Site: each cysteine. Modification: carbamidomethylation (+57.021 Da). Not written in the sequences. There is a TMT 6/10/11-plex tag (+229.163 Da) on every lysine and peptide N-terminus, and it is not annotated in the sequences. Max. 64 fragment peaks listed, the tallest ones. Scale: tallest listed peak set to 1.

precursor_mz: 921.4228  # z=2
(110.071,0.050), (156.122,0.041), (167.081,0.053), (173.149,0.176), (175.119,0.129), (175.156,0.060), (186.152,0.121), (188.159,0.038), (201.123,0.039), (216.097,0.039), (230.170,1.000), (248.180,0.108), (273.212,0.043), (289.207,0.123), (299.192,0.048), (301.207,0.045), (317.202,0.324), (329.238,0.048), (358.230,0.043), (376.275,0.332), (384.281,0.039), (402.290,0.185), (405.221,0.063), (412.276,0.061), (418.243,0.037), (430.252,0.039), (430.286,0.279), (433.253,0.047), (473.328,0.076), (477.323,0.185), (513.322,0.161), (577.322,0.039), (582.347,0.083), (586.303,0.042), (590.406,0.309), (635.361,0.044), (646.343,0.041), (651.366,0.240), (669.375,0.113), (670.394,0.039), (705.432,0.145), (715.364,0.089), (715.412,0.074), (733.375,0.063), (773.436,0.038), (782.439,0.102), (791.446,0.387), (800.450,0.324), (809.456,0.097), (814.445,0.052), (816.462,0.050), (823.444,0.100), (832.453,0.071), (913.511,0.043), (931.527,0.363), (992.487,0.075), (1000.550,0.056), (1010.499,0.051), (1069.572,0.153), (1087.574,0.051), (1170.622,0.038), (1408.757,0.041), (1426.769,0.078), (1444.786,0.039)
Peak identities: 376.275 is y1 +K; 477.323 is y2 +T; 590.406 is y3 +L; 705.432 is y4 +D; 931.527 is y6 +PE; 317.202 is b1 +S; 430.286 is b2 +L; 577.322 is b3 +M(+15.99); 816.462 is y5-H2O; 913.511 is y6-H2O; 1000.550 is y7-H3PO4; 412.276 is b2-H2O; 513.322 is b3-CH4SO; 646.343 is b4-H3PO4; 289.207 is a1; 402.290 is a2; 230.170 is whole tag
Candidate: SLM(+15.99)S(+79.97)S(+79.97)PEDLTK 99%
Mods: oxidation on M3, phosphorylation on S4 and phosphorylation on S5
Chemical formula: C66[13C]8H128N14[15N]2O31P2S
Mass error: -1.4 ppm
Bonds covered: 8 of 10
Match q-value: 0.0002
From protein: Microtubule-associated protein 1B (MAP1B, P46821)
Protein positions: 828-838
Residues the ladder does not order: P6-E7

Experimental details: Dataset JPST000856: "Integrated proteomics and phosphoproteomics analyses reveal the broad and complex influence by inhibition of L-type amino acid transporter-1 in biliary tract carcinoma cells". Sample species: Homo sapiens. Digest: trypsin. Mass spectrometer: Q Exactive.